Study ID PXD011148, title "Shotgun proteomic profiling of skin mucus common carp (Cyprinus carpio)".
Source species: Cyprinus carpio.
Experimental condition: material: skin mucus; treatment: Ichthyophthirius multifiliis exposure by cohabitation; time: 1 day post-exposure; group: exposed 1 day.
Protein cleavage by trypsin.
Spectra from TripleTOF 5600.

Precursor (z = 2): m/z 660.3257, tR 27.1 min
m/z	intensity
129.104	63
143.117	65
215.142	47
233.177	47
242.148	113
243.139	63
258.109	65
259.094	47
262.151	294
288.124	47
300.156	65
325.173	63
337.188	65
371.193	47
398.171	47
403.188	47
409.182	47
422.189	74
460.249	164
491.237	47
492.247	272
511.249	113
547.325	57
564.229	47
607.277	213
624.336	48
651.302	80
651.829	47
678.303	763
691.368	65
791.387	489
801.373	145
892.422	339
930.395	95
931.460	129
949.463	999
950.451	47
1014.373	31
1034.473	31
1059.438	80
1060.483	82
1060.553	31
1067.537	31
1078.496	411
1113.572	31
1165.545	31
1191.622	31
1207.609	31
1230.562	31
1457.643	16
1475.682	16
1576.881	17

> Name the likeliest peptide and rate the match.
AGLEGTLADTESR, 0.99

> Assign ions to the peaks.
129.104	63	?
143.117	65	?
215.142	47	?
233.177	47	?
242.148	113	b3
243.139	63	?
258.109	65	?
259.094	47	?
262.151	294	y2
288.124	47	?
300.156	65	GLE internal
325.173	63	?
337.188	65	?
371.193	47	b4
398.171	47	?
403.188	47	?
409.182	47	?
422.189	74	?
460.249	164	?
491.237	47	?
492.247	272	y4
511.249	113	b6-H2O
547.325	57	?
564.229	47	?
607.277	213	y5
624.336	48	b7-H2O
651.302	80	?
651.829	47	?
678.303	763	y6
691.368	65	?
791.387	489	y7
801.373	145	?
892.422	339	y8
930.395	95	?
931.460	129	y9-H2O
949.463	999	y9
950.451	47	?
1014.373	31	?
1034.473	31	?
1059.438	80	?
1060.483	82	y10-H2O
1060.553	31	?
1067.537	31	?
1078.496	411	y10
1113.572	31	?
1165.545	31	?
1191.622	31	?
1207.609	31	?
1230.562	31	?
1457.643	16	?
1475.682	16	?
1576.881	17	?

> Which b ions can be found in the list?
b3 and b4.

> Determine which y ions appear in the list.
y2, y4, y5, y6, y7, y8, y9 and y10.

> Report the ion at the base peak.
Identity of m/z 949.463: y9 - the last 9 residues (GTLADTESR), charge 1+.

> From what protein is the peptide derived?
Keratin 15 (A0A8C1TKP4), residues 349 to 361 (other genes whose proteins hold it: 6).